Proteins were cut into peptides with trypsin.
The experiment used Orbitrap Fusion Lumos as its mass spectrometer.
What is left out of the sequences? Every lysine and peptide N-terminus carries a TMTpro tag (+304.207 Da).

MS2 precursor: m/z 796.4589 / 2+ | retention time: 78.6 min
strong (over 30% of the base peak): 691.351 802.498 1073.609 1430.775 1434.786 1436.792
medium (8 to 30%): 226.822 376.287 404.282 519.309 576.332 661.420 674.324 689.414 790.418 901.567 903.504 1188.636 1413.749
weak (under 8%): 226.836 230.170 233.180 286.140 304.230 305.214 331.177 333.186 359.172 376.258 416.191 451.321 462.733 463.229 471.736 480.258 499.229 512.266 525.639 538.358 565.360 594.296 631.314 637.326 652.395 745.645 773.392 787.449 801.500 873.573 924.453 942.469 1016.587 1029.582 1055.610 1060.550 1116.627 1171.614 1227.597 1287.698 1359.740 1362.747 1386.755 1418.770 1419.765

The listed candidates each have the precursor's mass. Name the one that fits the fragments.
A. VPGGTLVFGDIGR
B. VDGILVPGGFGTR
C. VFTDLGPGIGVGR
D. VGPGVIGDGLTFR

VDGILVPGGFGTR, candidate B.

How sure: near certain
Annotation: int DGI 286.140, cleaved tag 305.214, y3 333.186, int PGGF 359.172, a1 376.287, b1 404.282, int PGGFG 416.191, y4-NH3 463.229, y4 480.258, b2 519.309, b3 576.332, y6 594.296, a4 661.420, y7-NH3 674.324, b4 689.414, y7 691.351, y8-NH3 773.392, prec-H2O^2+ 787.449, y8 790.418, b5 802.498, a6 873.573, b6 901.567, y9 903.504, y10 1016.587, y11 1073.609, y12-NH3 1171.614, y12 1188.636